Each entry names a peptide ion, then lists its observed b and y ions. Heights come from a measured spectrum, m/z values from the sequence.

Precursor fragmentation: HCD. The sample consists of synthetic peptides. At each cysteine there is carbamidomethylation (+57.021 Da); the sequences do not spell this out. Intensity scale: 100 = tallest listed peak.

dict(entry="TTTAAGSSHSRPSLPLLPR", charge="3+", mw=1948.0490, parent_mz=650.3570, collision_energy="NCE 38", ions=[(175.119, 13.0, "y1"), (203.103, 20.0, "b2"), (272.172, 16.0, "y2"), (385.256, 3.0, "y3"), (568.351, 8.0, "y10 2+"), (595.393, 11.0, "y5"), (636.880, 9.0, "y11 2+"), (680.396, 11.0, "y12 2+"), (723.912, 18.0, "y13 2+"), (726.365, 2.0, "b15 2+"), (752.423, 83.0, "y14 2+"), (787.942, 100.0, "y15 2+"), (823.460, 74.0, "y16 2+"), (873.984, 81.0, "y17 2+"), (892.561, 32.0, "y8"), (924.508, 8.0, "y18 2+")])

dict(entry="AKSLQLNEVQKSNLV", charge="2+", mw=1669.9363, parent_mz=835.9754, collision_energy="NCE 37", ions=[(118.086, 2.0, "y1"), (200.139, 100.0, "b2"), (231.170, 17.0, "y2"), (287.171, 40.0, "b3"), (400.255, 17.0, "b4"), (442.745, 3.0, "b8 2+"), (528.314, 16.0, "b5"), (556.309, 10.0, "b10 2+"), (560.340, 40.0, "y5"), (641.398, 17.0, "b6"), (663.872, 6.0, "b12 2+"), (688.399, 15.0, "y6"), (720.894, 6.0, "b13 2+"), (755.441, 10.0, "b7"), (787.467, 7.0, "y7"), (884.484, 17.0, "b8"), (983.552, 15.0, "b9"), (1030.553, 6.0, "y9"), (1111.611, 13.0, "b10"), (1143.637, 4.0, "y10")])

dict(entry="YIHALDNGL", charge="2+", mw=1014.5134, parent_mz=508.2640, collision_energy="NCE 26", ions=[(132.102, 59.0, "y1"), (189.123, 49.0, "y2"), (277.155, 6.0, "b2"), (303.166, 3.0, "y3"), (357.184, 4.0, "b6 2+"), (414.214, 34.0, "b3"), (442.717, 15.0, "b8 2+"), (485.251, 36.0, "b4"), (598.335, 38.0, "b5"), (713.362, 39.0, "b6"), (739.373, 7.0, "y7"), (827.405, 38.0, "b7"), (884.426, 100.0, "b8")])

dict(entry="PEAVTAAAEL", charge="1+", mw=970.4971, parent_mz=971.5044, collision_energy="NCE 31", ions=[(227.103, 29.0, "b2"), (261.145, 3.0, "y2"), (298.140, 100.0, "b3"), (332.182, 2.0, "y3"), (397.208, 59.0, "b4"), (403.219, 2.0, "y4"), (498.256, 22.0, "b5"), (569.293, 31.0, "b6"), (575.304, 3.0, "y6"), (640.330, 30.0, "b7"), (711.367, 17.0, "b8"), (840.410, 11.0, "b9")])

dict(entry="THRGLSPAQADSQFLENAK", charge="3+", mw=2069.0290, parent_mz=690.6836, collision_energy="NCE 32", ions=[(147.113, 13.0, "y1"), (218.150, 10.0, "y2"), (239.114, 10.0, "b2"), (326.680, 17.0, "b6 2+"), (332.193, 27.0, "y3"), (375.206, 35.0, "b7 2+"), (395.215, 4.0, "b3"), (410.725, 43.0, "b8 2+"), (461.235, 31.0, "y4"), (474.754, 87.0, "b9 2+"), (510.273, 24.0, "b10 2+"), (565.320, 23.0, "b5"), (567.786, 31.0, "b11 2+"), (574.320, 42.0, "y5"), (611.302, 5.0, "b12 2+"), (652.353, 39.0, "b6"), (675.331, 15.0, "b13 2+"), (721.388, 58.0, "y6"), (748.866, 11.0, "b14 2+"), (820.442, 100.0, "b8"), (849.446, 14.0, "y7"), (916.469, 4.0, "y17 2+"), (936.479, 38.0, "y8"), (948.501, 24.0, "b9"), (1019.538, 12.0, "b10"), (1051.505, 46.0, "y9"), (1122.543, 41.0, "y10"), (1134.565, 12.0, "b11"), (1250.601, 5.0, "y11"), (1321.638, 4.0, "y12")])

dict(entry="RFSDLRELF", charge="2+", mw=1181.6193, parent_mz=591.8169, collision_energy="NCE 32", ions=[(166.086, 36.0, "y1"), (279.170, 11.0, "y2"), (304.177, 1.0, "b2"), (388.214, 12.0, "b6 2+"), (391.209, 2.0, "b3"), (452.735, 20.0, "b7 2+"), (506.236, 100.0, "b4"), (509.277, 14.0, "b8 2+"), (564.314, 3.0, "y4"), (619.320, 11.0, "b5"), (677.398, 96.0, "y5"), (879.457, 10.0, "y7"), (1026.526, 16.0, "y8")])

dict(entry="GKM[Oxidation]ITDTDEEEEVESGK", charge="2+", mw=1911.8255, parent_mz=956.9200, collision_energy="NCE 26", ions=[(186.124, 33.3, "b2"), (291.166, 66.7, "y3"), (333.159, 33.3, "b3"), (420.209, 66.7, "y4"), (446.243, 66.7, "b4"), (547.291, 33.3, "b5"), (662.318, 66.7, "b6"), (864.362, 66.7, "y15 2+"), (1035.448, 33.3, "y9"), (1150.475, 33.3, "y10"), (1251.522, 66.7, "y11"), (1366.549, 66.7, "y12"), (1467.597, 100.0, "y13")])

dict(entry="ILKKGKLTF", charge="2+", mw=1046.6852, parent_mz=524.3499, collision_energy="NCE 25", ions=[(166.086, 12.0, "y1"), (227.175, 33.0, "b2"), (242.186, 7.0, "b4 2+"), (267.134, 32.0, "y2"), (355.270, 7.0, "b3"), (380.218, 4.0, "y3"), (391.287, 4.0, "b7 2+"), (411.266, 100.0, "y7 2+"), (441.810, 97.0, "b8 2+"), (467.808, 66.0, "y8 2+"), (483.365, 10.0, "b4"), (508.313, 3.0, "y4"), (565.334, 35.0, "y5"), (668.482, 10.0, "b6"), (693.429, 60.0, "y6"), (781.566, 23.0, "b7"), (821.524, 92.0, "y7"), (882.614, 5.0, "b8"), (934.608, 10.0, "y8")])